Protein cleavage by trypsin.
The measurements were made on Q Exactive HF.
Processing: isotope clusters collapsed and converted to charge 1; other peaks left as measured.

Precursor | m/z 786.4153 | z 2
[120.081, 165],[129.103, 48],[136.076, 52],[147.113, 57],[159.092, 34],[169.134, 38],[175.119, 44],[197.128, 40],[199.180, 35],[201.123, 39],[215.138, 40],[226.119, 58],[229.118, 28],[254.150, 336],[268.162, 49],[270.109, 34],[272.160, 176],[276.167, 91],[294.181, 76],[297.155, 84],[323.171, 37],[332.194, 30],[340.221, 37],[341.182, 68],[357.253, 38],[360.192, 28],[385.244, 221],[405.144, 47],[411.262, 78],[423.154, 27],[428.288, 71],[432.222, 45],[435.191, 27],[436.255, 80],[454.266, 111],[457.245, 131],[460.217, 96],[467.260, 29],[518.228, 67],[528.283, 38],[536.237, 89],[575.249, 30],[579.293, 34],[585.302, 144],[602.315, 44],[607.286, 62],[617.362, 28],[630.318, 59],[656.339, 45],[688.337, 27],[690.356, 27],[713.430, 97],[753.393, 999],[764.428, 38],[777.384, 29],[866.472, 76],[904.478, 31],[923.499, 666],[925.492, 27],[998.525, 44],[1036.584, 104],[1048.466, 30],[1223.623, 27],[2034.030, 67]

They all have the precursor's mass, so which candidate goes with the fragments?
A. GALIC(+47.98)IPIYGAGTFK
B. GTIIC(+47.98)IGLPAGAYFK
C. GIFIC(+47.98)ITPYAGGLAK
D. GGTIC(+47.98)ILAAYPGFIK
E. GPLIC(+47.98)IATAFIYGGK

GTIIC(+47.98)IGLPAGAYFK (B). Matched fragment ions of the b and y series: 2 for A, 13 for B, 1 for C, 3 for D and 2 for E.

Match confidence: 90%
Ion assignments: 147.113 -> y1; 294.181 -> y2; 457.245 -> y3; 528.283 -> y4; 585.302 -> y5; 656.339 -> y6; 753.393 -> y7; 866.472 -> y8; 923.499 -> y9; 1036.584 -> y10; 272.160 -> b3; 385.244 -> b4; 536.237 -> b5; 129.103 -> y1-18; 254.150 -> b3-18; 518.228 -> b5-18; 688.337 -> b7-18; 197.128 -> int. TI-18; 215.138 -> int. TI; 226.119 -> int. PAG; 297.155 -> int. PAGA; 435.191 -> int. IC(+47.98)IG; 460.217 -> int. PAGAY; 607.286 -> int. PAGAYF; 120.081 -> imm. F; 136.076 -> imm. Y